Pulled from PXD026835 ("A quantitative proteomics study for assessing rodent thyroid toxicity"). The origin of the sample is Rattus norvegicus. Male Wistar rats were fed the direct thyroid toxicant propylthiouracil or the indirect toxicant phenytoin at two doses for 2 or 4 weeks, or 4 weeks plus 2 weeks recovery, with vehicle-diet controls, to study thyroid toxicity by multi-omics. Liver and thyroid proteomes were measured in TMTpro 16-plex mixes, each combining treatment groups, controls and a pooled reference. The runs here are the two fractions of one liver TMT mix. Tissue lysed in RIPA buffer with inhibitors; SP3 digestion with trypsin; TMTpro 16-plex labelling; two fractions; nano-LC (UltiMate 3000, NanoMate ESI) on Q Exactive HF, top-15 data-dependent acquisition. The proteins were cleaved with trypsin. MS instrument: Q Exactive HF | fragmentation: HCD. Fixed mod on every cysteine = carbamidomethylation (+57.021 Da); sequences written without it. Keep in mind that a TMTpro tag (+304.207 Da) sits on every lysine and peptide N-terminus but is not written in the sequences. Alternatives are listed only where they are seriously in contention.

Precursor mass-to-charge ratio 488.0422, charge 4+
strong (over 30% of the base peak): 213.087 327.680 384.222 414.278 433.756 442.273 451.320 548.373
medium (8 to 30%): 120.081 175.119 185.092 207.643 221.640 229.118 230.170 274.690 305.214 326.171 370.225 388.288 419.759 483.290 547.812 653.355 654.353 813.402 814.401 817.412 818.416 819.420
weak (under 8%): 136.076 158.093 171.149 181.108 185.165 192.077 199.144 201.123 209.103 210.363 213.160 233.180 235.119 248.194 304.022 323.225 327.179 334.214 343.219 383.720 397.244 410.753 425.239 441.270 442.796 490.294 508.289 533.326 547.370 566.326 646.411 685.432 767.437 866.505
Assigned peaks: 451.320 = y1, 548.373 = y2, 274.690 = y2^2+, 685.432 = y3, 343.219 = y3^2+, 442.273 = b1, 221.640 = b1^2+, 654.353 = b3, 327.680 = b3^2+, 767.437 = b4, 384.222 = b4^2+, 866.505 = b5, 433.756 = b5^2+, 483.290 = b6^2+, 547.812 = b7^2+, 370.225 = y4-NH3^2+, 419.759 = y5-NH3^2+, 533.326 = y7-H2O^2+, 414.278 = a1, 171.149 = internal VV-CO, 181.108 = internal AH-CO, 185.092 = internal PD-CO, 185.165 = internal LV-CO, 199.144 = internal VV, 201.123 = internal DL-CO, 209.103 = internal AH, 213.087 = internal PD, 213.160 = internal LV, 229.118 = internal DL, 235.119 = internal HP, 326.171 = internal PDL, 425.239 = internal PDLV, 441.270 = internal LVVE, 305.214 = cleaved tag
Candidate sequences:
* HPDLVVEVAHPK (99%)
Molecular formula: C77[13C]14H147N19[15N]4O23 | Precursor mass error: +0.3 ppm | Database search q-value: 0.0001 | Precursor neutral mass: 1948.140 Da | Order not shown by the fragments: P2-D3, V8-A9